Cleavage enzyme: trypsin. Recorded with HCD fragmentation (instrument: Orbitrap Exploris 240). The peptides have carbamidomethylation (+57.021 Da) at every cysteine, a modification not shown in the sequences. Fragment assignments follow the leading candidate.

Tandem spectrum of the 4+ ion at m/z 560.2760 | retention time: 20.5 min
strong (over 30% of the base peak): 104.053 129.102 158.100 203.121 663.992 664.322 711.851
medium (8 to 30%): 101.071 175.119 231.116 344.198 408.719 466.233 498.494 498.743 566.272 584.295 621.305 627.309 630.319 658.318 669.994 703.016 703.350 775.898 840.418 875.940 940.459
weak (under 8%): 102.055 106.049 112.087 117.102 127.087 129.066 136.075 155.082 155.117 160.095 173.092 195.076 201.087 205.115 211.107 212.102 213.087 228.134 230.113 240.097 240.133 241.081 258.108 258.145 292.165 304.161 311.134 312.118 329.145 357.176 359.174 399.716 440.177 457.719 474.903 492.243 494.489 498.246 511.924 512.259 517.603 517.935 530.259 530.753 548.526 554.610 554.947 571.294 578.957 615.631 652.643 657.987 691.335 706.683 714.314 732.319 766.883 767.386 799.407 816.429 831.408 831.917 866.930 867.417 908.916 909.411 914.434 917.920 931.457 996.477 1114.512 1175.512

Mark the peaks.
y1+ = 175.119; y2+ = 304.161; y5++ = 344.198; y6+ = 816.429; y6++ = 408.719; y7+ = 931.457; y7++ = 466.233; y8++ = 530.753; y9++ = 566.272; y10++ = 630.319; y11++ = 711.851; y11+++ = 474.903; y12++ = 775.898; y12+++ = 517.603; y13++ = 840.418; y14++ = 875.940; y14+++ = 584.295; y15++ = 940.459; y15+++ = 627.309; y16+++ = 669.994; y17+++ = 703.016; b2+ = 231.116; b3+ = 359.174; y4-NH3+ = 571.294; y6-NH3+ = 799.407; y6-H2O++ = 399.716; y7-NH3+ = 914.434; y7-NH3++ = 457.719; y9-NH3+ = 1114.512; y12-NH3++ = 767.386; y13-H2O++ = 831.408; y14-H2O++ = 866.930; y14-NH3++ = 867.417; a2+ = 203.121; internal EA-CO = 173.092; internal EA = 201.087; internal VQ = 228.134; internal QE-CO = 230.113; internal QE-H2O = 240.097; internal EK-H2O = 240.133; internal QE = 258.108; internal EK = 258.145; internal KY = 292.165; internal QEA-H2O = 311.134; internal QEA = 329.145; internal VQE = 357.176; internal AEKY = 492.243; Imm-Q = 101.071; Imm-E = 102.055; Imm-M = 104.053; Imm-R-NH3 = 112.087; Imm-Y = 136.075; y12+++ 13C = 517.935; y17+++ 13C = 703.350

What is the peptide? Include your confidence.
MVQEAEKYKAEDEVQRER
Match confidence: 0.99